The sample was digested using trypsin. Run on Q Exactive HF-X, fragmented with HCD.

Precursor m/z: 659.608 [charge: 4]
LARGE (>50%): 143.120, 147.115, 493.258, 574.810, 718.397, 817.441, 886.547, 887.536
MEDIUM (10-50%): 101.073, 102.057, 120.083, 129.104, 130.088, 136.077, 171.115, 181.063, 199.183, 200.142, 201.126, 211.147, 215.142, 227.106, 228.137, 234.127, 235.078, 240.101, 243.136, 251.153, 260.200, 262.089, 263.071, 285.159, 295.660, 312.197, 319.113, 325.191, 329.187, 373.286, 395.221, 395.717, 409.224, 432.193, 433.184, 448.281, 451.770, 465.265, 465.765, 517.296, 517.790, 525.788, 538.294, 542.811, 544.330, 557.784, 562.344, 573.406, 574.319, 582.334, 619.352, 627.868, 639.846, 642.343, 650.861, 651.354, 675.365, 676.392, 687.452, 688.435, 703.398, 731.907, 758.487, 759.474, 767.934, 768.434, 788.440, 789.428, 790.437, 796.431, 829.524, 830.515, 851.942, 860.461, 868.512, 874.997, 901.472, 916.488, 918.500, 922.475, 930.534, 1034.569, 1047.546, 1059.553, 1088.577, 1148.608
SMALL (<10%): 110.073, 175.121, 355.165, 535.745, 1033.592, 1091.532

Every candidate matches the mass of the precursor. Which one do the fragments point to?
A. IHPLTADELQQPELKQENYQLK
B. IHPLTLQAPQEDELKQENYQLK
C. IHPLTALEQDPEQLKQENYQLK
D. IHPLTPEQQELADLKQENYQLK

D = IHPLTPEQQELADLKQENYQLK. Count the b and y ions that match: 7 for A, 7 for B, 7 for C and 13 for D.

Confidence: 0.99
Interpreted peaks: 101.073 immonium Q | 102.057 immonium E | 110.073 immonium H | 129.104 y1-H2O | 130.088 y1-NH3 | 136.077 immonium Y | 147.115 y1 | 251.153 b2 | 260.200 y2 | 525.788 y8^2 | 544.330 b5-H2O | 562.344 b5 | 582.334 y9^2 | 639.846 y10^2 | 675.365 y11^2 | 731.907 y12^2 | 788.440 b7 | 796.431 y13^2 | 851.942 y14-NH3^2 | 860.461 y14^2 | 922.475 y7